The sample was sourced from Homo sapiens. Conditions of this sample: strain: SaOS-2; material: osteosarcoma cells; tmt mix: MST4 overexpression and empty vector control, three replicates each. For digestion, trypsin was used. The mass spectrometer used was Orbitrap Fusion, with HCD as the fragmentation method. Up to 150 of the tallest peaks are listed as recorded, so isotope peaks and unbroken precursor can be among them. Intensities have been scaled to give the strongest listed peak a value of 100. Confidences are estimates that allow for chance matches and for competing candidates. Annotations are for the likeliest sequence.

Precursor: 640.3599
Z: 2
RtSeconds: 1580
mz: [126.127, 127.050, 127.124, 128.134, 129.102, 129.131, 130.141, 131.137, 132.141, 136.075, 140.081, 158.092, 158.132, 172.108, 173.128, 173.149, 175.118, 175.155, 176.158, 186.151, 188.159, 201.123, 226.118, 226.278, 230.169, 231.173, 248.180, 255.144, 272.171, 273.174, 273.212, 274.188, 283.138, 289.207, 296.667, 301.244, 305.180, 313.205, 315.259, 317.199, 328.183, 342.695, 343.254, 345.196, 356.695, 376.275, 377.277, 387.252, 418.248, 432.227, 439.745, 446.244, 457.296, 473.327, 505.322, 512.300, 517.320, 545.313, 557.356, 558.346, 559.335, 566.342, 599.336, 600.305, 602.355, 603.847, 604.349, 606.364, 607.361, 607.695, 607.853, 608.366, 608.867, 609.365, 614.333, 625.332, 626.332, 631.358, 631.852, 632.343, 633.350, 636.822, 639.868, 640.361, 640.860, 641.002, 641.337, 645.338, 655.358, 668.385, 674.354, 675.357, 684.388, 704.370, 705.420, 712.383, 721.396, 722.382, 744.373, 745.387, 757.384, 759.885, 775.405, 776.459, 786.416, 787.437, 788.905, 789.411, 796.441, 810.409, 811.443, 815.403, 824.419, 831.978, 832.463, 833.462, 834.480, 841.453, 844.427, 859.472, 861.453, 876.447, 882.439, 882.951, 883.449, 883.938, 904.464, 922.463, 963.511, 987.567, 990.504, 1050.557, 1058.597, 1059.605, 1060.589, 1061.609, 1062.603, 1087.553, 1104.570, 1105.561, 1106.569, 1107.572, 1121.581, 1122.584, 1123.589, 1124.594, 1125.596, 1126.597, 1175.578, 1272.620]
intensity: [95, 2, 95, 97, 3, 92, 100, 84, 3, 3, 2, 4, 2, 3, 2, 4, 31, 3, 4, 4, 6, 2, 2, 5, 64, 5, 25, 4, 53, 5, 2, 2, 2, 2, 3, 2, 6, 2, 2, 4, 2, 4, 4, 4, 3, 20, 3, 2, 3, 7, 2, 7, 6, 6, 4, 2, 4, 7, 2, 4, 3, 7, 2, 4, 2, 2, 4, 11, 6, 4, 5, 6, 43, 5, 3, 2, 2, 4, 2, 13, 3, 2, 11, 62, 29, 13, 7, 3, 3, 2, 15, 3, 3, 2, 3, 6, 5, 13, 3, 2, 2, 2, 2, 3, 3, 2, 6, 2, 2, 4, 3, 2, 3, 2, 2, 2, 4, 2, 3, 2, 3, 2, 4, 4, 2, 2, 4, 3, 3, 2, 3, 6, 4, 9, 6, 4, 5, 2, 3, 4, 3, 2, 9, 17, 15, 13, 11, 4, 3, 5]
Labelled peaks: 376.275 y1 +K[TMT6plex] | 505.322 y2 +E | 606.364 y3 +T | 721.396 y4 +D | 834.480 y5 +L | 963.511 y6 +E | 317.199 b1 +[TMT6plex]-S | 446.244 b2 +E | 559.335 b3 +L | 674.354 b4 +D | 775.405 b5 +T | 904.464 b6 +E | 704.370 y4-NH3 | 757.384 b5-H2O | 289.207 a1 | 418.248 a2 | 876.447 a6 | 631.358 p-H2O++ | 631.852 p-NH3++ | 640.361 p++ | 230.169 intact tag | 126.127 reporter ion | 127.124 reporter ion | 128.134 reporter ion | 129.131 reporter ion | 130.141 reporter ion | 131.137 reporter ion | 132.141 reporter ion 13C | 231.173 intact tag 13C | 377.277 y1 13C | 640.860 p++ 13C | 675.357 b4 13C
Top hit: [TMT6plex]-SELDTEK[TMT6plex] (0.90)
Modifications: a TMT 6/10/11-plex tag on the N-terminus and a TMT 6/10/11-plex tag on K7; Chemical formula: C49[13C]8H96N10[15N]2O20; Error: -1.6 ppm; Matched intensity: 57%; Measured neutral mass: 1278.705 Da